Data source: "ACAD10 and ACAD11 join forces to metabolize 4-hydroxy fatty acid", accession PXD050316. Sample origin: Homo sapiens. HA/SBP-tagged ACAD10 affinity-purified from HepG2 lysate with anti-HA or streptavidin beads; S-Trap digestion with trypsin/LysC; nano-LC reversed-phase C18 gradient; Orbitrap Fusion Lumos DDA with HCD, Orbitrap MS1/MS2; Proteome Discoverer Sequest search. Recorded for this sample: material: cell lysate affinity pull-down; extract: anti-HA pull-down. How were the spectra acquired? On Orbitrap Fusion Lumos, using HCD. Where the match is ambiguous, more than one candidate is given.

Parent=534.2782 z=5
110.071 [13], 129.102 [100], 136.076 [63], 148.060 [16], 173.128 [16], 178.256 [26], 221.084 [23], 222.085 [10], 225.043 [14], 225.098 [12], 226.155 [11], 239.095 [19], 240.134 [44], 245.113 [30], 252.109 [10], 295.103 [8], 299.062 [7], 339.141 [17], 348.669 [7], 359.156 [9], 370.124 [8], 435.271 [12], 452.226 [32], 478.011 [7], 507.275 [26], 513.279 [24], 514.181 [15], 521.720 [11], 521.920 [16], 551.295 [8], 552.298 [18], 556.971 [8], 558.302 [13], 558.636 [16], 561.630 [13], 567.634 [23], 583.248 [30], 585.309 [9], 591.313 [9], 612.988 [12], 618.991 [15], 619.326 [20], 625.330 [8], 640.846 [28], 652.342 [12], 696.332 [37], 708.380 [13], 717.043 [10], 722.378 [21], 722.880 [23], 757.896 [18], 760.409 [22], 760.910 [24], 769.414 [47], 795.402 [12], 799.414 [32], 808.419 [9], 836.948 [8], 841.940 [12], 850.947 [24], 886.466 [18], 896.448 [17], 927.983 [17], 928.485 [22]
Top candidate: EKPGDRGKLARASGNYATVISHNPE
Conf.: 0.90
Modified residues: none | Calculated mass: 2666.3525 Da | Precursor error: +0.8 ppm | Explained intensity: 50% | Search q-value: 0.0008 | Source protein: Large ribosomal subunit protein uL2 (RPL8, P62917) | Location: 118-142 | Taxon: Homo sapiens | Order not shown by the fragments: E1-N15, S21-H22
Annotated peaks: 110.071 = imm H; 136.076 = imm Y; 148.060 = y(1); 225.098 = internal SH; 226.155 = internal KP; 240.134 = b(2)-H2O; 245.113 = y(2); 252.109 = internal HN; 339.141 = internal SHN; 348.669 = y(6)++; 359.156 = y(3); 452.226 = internal ISHN; 513.279 = b(15)+++; 567.634 = b(16)+++; 583.248 = y(5); 591.313 = b(17)+++; 696.332 = y(6); 760.409 = b(15)-H2O++; 760.910 = b(15)-H2O++ iso1; 769.414 = b(15)++; 795.402 = y(7); 808.419 = b(23)+++; 841.940 = b(16)-H2O++; 850.947 = b(16)++; 886.466 = b(17)++; 896.448 = y(8); 927.983 = b(18)-H2O++; 928.485 = b(18)-H2O++ iso1